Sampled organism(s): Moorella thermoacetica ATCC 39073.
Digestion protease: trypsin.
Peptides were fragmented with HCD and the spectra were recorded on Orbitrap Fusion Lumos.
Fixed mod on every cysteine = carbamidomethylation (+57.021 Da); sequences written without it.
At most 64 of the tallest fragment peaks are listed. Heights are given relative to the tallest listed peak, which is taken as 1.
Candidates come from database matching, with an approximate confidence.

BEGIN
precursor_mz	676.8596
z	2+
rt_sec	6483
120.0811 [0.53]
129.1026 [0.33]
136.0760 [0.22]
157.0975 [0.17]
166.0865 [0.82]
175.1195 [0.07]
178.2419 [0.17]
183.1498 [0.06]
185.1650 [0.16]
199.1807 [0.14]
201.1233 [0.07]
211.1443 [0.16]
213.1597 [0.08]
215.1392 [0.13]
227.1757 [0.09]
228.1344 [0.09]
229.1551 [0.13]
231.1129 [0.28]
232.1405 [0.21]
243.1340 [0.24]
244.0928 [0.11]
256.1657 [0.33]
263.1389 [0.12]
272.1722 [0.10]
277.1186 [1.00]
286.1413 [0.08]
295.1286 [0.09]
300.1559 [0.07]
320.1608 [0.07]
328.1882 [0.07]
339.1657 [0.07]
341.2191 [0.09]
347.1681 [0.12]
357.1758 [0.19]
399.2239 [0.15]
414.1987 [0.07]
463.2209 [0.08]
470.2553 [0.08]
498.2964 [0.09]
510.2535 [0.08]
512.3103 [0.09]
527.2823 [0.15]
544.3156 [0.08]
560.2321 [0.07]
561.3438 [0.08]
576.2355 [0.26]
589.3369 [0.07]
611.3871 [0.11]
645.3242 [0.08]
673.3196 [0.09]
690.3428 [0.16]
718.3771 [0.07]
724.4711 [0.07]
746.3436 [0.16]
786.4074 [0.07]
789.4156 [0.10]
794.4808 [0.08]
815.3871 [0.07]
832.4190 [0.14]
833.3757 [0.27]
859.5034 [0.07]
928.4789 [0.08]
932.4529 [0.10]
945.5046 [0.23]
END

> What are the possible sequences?
GVVYGLENLLEF (99%)

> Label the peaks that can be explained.
* 277.1186 = y2-18
* 166.0865 = y1
* 120.0811 = imm. F
* 256.1657 = b3
* 129.1026 = a2
* 243.1340 = internal LE
* 945.5046 = b9
* 136.0760 = imm. Y
* 357.1758 = internal LEN
* 157.0975 = b2
* 832.4190 = b8
* 199.1807 = internal LL-28
* 215.1392 = internal LE-28
* 263.1389 = internal VY
* 244.0928 = internal EN
* 227.1757 = internal LL
* 228.1344 = internal NL
* 295.1286 = y2
* 341.2191 = internal NLL
* 928.4789 = b9-17
* 463.2209 = internal YGLE
* 561.3438 = a6
* 815.3871 = b8-17
* 718.3771 = b7
* 300.1559 = internal GLE
* 414.1987 = internal GLEN
* 589.3369 = b6
* 339.1657 = internal LEN-18
* 320.1608 = internal VYG

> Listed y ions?
y1 and y2.

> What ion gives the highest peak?
The annotation at m/z 277.1186 is y2-18, which stands for the last 2 residues (EF), charge 1+ after loss of water.

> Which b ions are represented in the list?
b2, b3, b6, b7, b8 and b9.

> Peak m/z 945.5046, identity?
Assignment for m/z 945.5046: b9, i.e. the first 9 residues (GVVYGLENL), charge 1+.